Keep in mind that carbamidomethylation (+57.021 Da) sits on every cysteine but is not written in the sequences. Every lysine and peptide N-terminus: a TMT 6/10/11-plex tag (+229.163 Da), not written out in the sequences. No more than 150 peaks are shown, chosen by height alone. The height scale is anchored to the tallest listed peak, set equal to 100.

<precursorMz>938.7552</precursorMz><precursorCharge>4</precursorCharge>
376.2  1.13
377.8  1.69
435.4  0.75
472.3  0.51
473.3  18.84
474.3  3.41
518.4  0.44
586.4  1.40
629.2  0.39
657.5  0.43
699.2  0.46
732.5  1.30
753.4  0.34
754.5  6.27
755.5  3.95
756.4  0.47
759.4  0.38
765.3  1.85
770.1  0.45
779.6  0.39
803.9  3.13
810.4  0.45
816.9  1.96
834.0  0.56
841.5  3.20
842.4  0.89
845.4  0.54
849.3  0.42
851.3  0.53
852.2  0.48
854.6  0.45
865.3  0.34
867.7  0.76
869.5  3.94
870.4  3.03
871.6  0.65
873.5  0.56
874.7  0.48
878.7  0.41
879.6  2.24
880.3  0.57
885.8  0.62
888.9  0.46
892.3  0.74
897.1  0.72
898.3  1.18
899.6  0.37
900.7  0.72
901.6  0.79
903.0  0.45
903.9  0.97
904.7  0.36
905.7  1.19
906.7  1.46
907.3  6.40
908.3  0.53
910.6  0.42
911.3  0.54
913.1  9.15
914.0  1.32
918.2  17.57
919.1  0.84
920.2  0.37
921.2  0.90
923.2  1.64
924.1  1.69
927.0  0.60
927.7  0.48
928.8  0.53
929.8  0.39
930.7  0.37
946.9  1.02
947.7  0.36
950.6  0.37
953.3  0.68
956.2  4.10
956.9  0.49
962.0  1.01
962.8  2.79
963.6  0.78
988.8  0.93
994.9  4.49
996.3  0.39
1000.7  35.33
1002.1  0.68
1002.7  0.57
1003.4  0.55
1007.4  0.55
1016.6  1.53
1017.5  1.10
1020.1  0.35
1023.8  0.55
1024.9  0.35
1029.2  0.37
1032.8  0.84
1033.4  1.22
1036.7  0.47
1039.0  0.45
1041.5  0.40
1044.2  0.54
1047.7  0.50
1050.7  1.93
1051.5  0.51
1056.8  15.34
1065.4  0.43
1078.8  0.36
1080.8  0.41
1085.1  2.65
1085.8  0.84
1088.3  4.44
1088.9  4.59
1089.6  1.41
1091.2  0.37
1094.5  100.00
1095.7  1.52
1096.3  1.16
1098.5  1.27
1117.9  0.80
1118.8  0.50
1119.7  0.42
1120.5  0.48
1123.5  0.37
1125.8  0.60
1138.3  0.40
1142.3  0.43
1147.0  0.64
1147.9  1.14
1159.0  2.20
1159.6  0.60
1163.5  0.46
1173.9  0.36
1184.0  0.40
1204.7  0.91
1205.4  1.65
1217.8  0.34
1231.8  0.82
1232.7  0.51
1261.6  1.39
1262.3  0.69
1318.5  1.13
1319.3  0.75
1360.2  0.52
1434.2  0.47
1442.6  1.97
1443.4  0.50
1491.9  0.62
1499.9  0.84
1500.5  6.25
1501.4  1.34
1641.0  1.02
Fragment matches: 473.3 (y2), 754.5 (y5), 869.5 (y6), 913.1 (b25^3), 474.3 (y2 iso1), 755.5 (y5 iso1)
Suggested sequence: QAPHLEEPHVGLESGIGGGVVDLNTFDPALPK
Reliability: fairly high
PTMs: only the fixed ones
Monoisotopic mass: 3750.9987 Da
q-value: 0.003
From protein: Oxaloacetate tautomerase Fahd2a, mitochondrial (Fahd2a, B2RYW9)
Residues: 33-64
Species: Rattus norvegicus
Measured neutral mass: 3750.992 Da
Specificity: one end was not made by the enzyme

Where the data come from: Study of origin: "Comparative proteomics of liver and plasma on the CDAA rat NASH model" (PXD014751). The sample derives from Rattus norvegicus. Conditions of this sample: strain: Han Wistar (RjHan:WI); time: 12 weeks on diet; diet: CDAA and CSAA animals mixed in one TMT plex. The digestion used trypsin. Instrument and fragmentation method: Orbitrap Fusion Lumos, CID. Expect fragment mass errors of up to 0.5 m/z.